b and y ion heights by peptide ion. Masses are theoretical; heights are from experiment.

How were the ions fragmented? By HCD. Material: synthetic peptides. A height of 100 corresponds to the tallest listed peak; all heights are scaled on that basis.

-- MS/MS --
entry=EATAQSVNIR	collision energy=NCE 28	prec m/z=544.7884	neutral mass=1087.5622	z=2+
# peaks
mass=175.119;height=18 y1,
mass=201.087;height=33 b2,
mass=288.203;height=12 y2,
mass=294.677;height=1 y5(2+),
mass=302.135;height=23 b3,
mass=358.706;height=23 y6(2+),
mass=373.172;height=6 b4,
mass=394.225;height=9 y7(2+),
mass=402.246;height=37 y3,
mass=444.749;height=16 y8(2+),
mass=480.267;height=3 y9(2+),
mass=501.230;height=3 b5,
mass=501.314;height=26 y4,
mass=588.346;height=100 y5,
mass=687.331;height=1 b7,
mass=716.405;height=64 y6,
mass=787.442;height=31 y7,
mass=801.374;height=1 b8,
mass=888.490;height=22 y8,
mass=914.458;height=1 b9,
mass=959.527;height=1 y9

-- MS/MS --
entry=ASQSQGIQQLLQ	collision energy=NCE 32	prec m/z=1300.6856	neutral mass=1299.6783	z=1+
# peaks
mass=374.167;height=31 b4,
mass=502.226;height=28 b5,
mass=559.247;height=66 b6,
mass=672.331;height=100 b7,
mass=800.390;height=76 b8,
mass=928.448;height=80 b9,
mass=1041.532;height=72 b10,
mass=1154.616;height=25 b11

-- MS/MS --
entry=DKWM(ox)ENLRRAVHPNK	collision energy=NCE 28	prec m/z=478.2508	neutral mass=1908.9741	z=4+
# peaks
mass=147.113;height=19 y1,
mass=244.129;height=12 b2,
mass=261.156;height=2 y2,
mass=358.208;height=10 y3,
mass=402.239;height=4 y10(3+),
mass=494.265;height=14 y12(3+),
mass=518.265;height=14 b12(3+),
mass=550.616;height=18 b13(3+),
mass=556.291;height=100 y13(3+),
mass=588.630;height=12 b14(3+),
mass=602.855;height=5 y10(2+),
mass=776.894;height=5 b12(2+)

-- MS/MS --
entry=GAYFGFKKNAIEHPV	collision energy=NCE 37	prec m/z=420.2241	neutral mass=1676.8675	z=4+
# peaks
mass=118.086;height=4 y1,
mass=129.066;height=15 b2,
mass=215.139;height=100 y2,
mass=352.198;height=9 y3,
mass=454.253;height=2 y8(2+),
mass=481.241;height=5 y4,
mass=518.301;height=5 y9(2+),
mass=594.325;height=4 y5,
mass=620.346;height=9 y11(2+),
mass=665.362;height=7 y6,
mass=693.880;height=4 y12(2+),
mass=779.405;height=6 y7,
mass=907.500;height=7 y8,
mass=1035.595;height=3 y9

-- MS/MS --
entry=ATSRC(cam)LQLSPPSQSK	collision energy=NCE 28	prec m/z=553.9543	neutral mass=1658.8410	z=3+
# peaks
mass=147.113;height=2 y1,
mass=173.092;height=5 b2,
mass=234.145;height=1 y2,
mass=273.648;height=1 y5(2+),
mass=322.174;height=34 y6(2+),
mass=345.174;height=3 b6(2+),
mass=362.203;height=1 y3,
mass=365.690;height=4 y7(2+),
mass=409.203;height=17 b7(2+),
mass=416.225;height=2 b4,
mass=449.235;height=3 y4,
mass=465.745;height=10 b8(2+),
mass=509.261;height=11 b9(2+),
mass=546.288;height=26 y5,
mass=576.256;height=3 b5,
mass=606.314;height=1 b11(2+),
mass=643.341;height=100 y6,
mass=689.340;height=10 b6,
mass=730.373;height=33 y7,
mass=744.385;height=9 y13(2+),
mass=794.909;height=1 y14(2+),
mass=817.398;height=29 b7,
mass=843.457;height=15 y8,
mass=930.483;height=9 b8,
mass=971.516;height=1 y9,
mass=1017.515;height=10 b9

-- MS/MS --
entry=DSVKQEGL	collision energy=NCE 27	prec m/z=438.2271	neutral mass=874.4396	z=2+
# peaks
mass=132.102;height=44 y1,
mass=189.123;height=50 y2,
mass=203.066;height=45 b2,
mass=279.648;height=1 b5(2+),
mass=302.135;height=4 b3,
mass=318.166;height=2 y3,
mass=337.198;height=11 y6(2+),
mass=344.169;height=6 b6(2+),
mass=372.680;height=8 b7(2+),
mass=380.714;height=5 y7(2+),
mass=430.230;height=5 b4,
mass=446.225;height=9 y4,
mass=558.288;height=13 b5,
mass=574.320;height=100 y5,
mass=673.388;height=61 y6,
mass=687.331;height=26 b6,
mass=744.352;height=44 b7,
mass=760.420;height=2 y7

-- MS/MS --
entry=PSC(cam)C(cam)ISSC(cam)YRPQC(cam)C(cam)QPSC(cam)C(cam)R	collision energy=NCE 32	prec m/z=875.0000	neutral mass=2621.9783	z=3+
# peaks
mass=185.092;height=10 b2,
mass=345.123;height=10 b3,
mass=505.153;height=11 b4,
mass=679.265;height=10 y5,
mass=959.865;height=27 y14(2+),
mass=1003.381;height=100 y15(2+),
mass=1059.923;height=34 y16(2+),
mass=1139.939;height=43 y17(2+),
mass=1219.954;height=35 y18(2+),
mass=1255.443;height=10 y9,
mass=1263.470;height=59 y19(2+),
mass=1352.496;height=17 y10

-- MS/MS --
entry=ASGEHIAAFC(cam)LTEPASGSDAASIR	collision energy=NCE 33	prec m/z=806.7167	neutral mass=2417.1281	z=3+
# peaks
mass=159.076;height=2 b2,
mass=175.119;height=10 y1,
mass=288.203;height=2 y2,
mass=375.235;height=4 y3,
mass=442.717;height=3 b9(2+),
mass=446.272;height=5 y4,
mass=467.733;height=1 y10(2+),
mass=482.199;height=10 b5,
mass=516.259;height=31 y11(2+),
mass=517.309;height=22 y5,
mass=522.732;height=8 b10(2+),
mass=579.274;height=2 b11(2+),
mass=595.283;height=20 b6,
mass=629.798;height=5 b12(2+),
mass=632.336;height=5 y6,
mass=666.321;height=18 b7,
mass=694.319;height=1 b13(2+),
mass=719.368;height=9 y7,
mass=737.358;height=26 b8,
mass=776.390;height=26 y8,
mass=863.422;height=39 y9,
mass=884.426;height=28 b9,
mass=934.459;height=20 y10,
mass=1031.512;height=100 y11,
mass=1044.457;height=19 b10,
mass=1157.541;height=6 b11,
mass=1160.554;height=8 y12,
mass=1258.589;height=3 b12,
mass=1261.602;height=7 y13,
mass=1387.631;height=5 b13

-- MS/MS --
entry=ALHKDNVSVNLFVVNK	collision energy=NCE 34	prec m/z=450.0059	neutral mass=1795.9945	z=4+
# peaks
mass=131.081;height=9 y2(2+),
mass=147.113;height=92 y1,
mass=185.128;height=21 b2,
mass=261.156;height=100 y2,
mass=322.187;height=25 b3,
mass=360.224;height=68 y3,
mass=360.226;height=68 y6(2+),
mass=389.714;height=8 b7(2+),
mass=433.230;height=20 b8(2+),
mass=459.293;height=96 y4,
mass=482.764;height=19 b9(2+),
mass=539.786;height=22 b10(2+),
mass=565.309;height=14 b5,
mass=606.361;height=31 y5,
mass=778.421;height=12 b7,
mass=865.453;height=13 b8,
mass=964.521;height=12 b9,
mass=1078.564;height=18 b10

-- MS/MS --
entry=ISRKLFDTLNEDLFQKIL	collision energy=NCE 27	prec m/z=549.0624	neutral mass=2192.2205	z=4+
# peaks
mass=132.102;height=20 y1,
mass=201.123;height=2 b2,
mass=245.186;height=4 y2,
mass=324.708;height=16 y5(2+),
mass=357.224;height=1 b3,
mass=373.281;height=13 y3,
mass=381.250;height=4 y6(2+),
mass=430.753;height=2 b7(2+),
mass=439.910;height=2 b11(3+),
mass=481.277;height=5 b8(2+),
mass=485.319;height=3 b4,
mass=501.340;height=21 y4,
mass=537.819;height=12 b9(2+),
mass=594.840;height=20 b10(2+),
mass=598.404;height=2 b5,
mass=648.408;height=35 y5,
mass=650.355;height=8 b16(3+),
mass=659.362;height=18 b11(2+),
mass=688.049;height=5 b17(3+),
mass=716.875;height=100 b12(2+),
mass=745.472;height=2 b6,
mass=761.492;height=6 y6,
mass=773.417;height=27 b13(2+),
mass=846.951;height=5 b14(2+),
mass=860.499;height=1 b7,
mass=876.519;height=3 y7,
mass=910.981;height=8 b15(2+),
mass=975.028;height=3 b16(2+),
mass=1074.631;height=2 b9

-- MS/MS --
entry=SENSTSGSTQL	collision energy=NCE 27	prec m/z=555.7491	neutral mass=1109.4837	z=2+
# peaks
mass=132.102;height=76 y1,
mass=217.082;height=100 b2,
mass=260.160;height=48 y2,
mass=331.125;height=28 b3,
mass=361.208;height=26 y3,
mass=418.157;height=31 b4,
mass=448.240;height=5 y4,
mass=505.262;height=12 y5,
mass=519.205;height=18 b5,
mass=592.294;height=32 y6,
mass=606.237;height=9 b6,
mass=663.258;height=14 b7,
mass=693.341;height=15 y7,
mass=750.290;height=18 b8,
mass=780.373;height=3 y8,
mass=851.338;height=12 b9,
mass=894.416;height=9 y9,
mass=979.396;height=20 b10

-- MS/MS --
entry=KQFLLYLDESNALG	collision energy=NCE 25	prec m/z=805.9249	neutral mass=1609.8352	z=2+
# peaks
mass=189.123;height=15 y2,
mass=260.160;height=4 y3,
mass=404.229;height=3 b3,
mass=461.235;height=2 y5,
mass=517.313;height=8 b4,
mass=575.811;height=3 b9(2+),
mass=619.327;height=4 b10(2+),
mass=630.397;height=27 b5,
mass=676.348;height=13 b11(2+),
mass=705.305;height=4 y7,
mass=711.867;height=100 b12(2+),
mass=768.409;height=8 b13(2+),
mass=793.461;height=16 b6,
mass=818.389;height=5 y8,
mass=906.545;height=17 b7,
mass=981.452;height=6 y9,
mass=1021.572;height=6 b8,
mass=1094.536;height=2 y10,
mass=1150.614;height=5 b9,
mass=1237.646;height=5 b10,
mass=1351.689;height=4 b11,
mass=1422.726;height=14 b12